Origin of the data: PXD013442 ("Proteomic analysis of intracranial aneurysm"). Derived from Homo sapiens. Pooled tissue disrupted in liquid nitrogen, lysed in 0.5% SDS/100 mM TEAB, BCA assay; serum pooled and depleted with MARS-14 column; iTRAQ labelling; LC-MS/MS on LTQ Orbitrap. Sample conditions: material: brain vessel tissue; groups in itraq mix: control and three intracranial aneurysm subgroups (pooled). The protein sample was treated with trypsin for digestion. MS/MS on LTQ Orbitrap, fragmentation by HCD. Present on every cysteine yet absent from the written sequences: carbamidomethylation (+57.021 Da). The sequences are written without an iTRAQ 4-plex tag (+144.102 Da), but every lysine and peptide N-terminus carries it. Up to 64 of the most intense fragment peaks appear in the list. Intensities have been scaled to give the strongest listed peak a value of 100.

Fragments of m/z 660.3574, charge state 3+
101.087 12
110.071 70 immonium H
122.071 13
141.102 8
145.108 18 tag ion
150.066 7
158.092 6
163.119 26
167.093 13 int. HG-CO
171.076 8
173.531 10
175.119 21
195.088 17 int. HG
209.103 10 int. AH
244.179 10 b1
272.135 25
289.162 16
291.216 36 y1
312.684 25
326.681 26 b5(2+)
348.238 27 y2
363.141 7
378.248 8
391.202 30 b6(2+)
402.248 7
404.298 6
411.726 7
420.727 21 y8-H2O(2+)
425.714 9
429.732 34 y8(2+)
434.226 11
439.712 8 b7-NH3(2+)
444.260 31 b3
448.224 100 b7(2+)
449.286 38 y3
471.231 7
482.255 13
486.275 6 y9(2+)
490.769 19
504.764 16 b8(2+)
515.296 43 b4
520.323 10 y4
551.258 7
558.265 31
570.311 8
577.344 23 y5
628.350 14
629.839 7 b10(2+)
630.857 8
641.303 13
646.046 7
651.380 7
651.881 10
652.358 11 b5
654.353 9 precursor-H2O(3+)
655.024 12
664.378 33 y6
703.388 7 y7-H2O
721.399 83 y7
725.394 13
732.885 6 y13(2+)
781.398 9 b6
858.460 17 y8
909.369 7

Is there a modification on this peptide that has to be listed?
Modifications to report: none.

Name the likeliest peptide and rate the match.
VAEAHENIIHGSGATGK
Confidence: 99%
Alternatives: none